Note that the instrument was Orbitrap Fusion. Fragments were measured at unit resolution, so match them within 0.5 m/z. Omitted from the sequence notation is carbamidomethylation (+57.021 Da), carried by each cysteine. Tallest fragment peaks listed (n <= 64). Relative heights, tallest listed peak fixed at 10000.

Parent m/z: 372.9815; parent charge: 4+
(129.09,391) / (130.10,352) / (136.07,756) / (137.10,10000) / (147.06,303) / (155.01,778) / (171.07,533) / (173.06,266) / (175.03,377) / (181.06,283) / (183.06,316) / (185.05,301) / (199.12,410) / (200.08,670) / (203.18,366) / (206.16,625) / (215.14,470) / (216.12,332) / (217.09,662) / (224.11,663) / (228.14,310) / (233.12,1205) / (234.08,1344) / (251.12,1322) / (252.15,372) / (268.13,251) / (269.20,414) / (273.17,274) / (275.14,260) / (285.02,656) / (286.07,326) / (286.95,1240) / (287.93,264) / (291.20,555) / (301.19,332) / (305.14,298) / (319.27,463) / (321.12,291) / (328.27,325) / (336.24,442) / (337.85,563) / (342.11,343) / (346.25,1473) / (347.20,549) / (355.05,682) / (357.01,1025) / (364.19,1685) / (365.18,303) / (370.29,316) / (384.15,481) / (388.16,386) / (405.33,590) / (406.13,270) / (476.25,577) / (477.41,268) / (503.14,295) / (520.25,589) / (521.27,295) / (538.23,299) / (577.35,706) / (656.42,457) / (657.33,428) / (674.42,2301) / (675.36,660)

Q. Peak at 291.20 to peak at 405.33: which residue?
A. The match is asparagine (N): gap 114.13, residue mass 114.04.

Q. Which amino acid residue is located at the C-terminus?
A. Lysine [K].

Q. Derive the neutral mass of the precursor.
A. 1487.897 Da; that is (m/z − 1.00728) times 4.

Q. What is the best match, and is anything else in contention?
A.
* K(+8)NILDSK(+8)PTANK(+8)K(+8) 0.99

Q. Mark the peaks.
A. 137.10 (y1-H2O) | 674.42 (y6) | 364.19 (b3) | 346.25 (b3-H2O) | 234.08 (b2-NH3) | 251.12 (b2) | 233.12 (b2-H2O) | 155.01 (y1) | 577.35 (y5) | 675.36 (y6+i) | 405.33 (y3) | 476.25 (y4) | 291.20 (y2) | 336.24 (a3) | 365.18 (b3+i)

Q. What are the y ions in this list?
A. y1, y2, y3, y4, y5 and y6.

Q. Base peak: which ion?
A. Peak m/z 137.10 -> y1-H2O: the last residue (K), charge 1+ after loss of water.